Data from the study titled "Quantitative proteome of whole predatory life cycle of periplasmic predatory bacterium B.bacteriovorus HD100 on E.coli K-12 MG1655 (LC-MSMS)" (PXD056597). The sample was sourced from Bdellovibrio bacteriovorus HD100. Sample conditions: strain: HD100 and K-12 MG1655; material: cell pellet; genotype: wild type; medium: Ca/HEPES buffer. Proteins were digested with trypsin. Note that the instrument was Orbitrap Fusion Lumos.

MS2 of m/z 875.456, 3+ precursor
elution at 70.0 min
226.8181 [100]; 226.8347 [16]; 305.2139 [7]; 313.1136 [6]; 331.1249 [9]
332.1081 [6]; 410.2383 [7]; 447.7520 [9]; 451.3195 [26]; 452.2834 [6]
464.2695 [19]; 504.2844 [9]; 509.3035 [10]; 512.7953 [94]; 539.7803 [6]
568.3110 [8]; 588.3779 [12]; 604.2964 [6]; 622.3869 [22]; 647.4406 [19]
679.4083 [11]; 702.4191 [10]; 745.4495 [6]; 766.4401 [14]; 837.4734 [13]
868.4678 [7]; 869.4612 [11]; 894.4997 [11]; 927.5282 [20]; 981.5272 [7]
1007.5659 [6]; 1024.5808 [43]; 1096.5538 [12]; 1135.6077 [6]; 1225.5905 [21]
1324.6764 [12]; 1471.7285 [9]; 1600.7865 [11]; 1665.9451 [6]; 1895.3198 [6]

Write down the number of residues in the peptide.
The peptide has 19 residues.

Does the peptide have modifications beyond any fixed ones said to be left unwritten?
Yes. Present: a TMTpro tag on the N-terminus and a TMTpro tag on K19.

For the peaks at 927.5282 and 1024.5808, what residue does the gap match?
The observed gap, 97.0526, agrees with the residue mass of proline (P), 97.0528.

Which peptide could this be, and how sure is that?
[TMTpro]-FGIGSAGSDEVFEPPQNHK[TMTpro]
Probability: 99%
Also possible: none found

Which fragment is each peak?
{"512.7953": "y6(2+)", "1024.5808": "y6", "451.3195": "y1", "622.3869": "b3", "1225.5905": "b10", "927.5282": "y5", "464.2695": "y5(2+)", "766.4401": "b5", "837.4734": "b6", "1096.5538": "b9", "588.3779": "y2", "1324.6764": "b11", "1600.7865": "b13", "679.4083": "b4", "894.4997": "b7", "869.4612": "precursor-H2O(3+)", "702.4191": "y3", "509.3035": "b2", "1471.7285": "b12", "331.1249": "int AGSD", "504.2844": "y6-NH3(2+)", "568.3110": "y7-H2O(2+)", "981.5272": "b8", "305.2139": "intact tag", "1007.5659": "y6-NH3", "332.1081": "int SDE", "1135.6077": "y7-H2O", "452.2834": "b1"}

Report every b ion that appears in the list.
b1, b2, b3, b4, b5, b6, b7, b8, b9, b10, b11, b12 and b13.

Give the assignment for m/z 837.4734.
That's b6 at m/z 837.4734, in other words the first 6 residues (FGIGSA), charge 1+.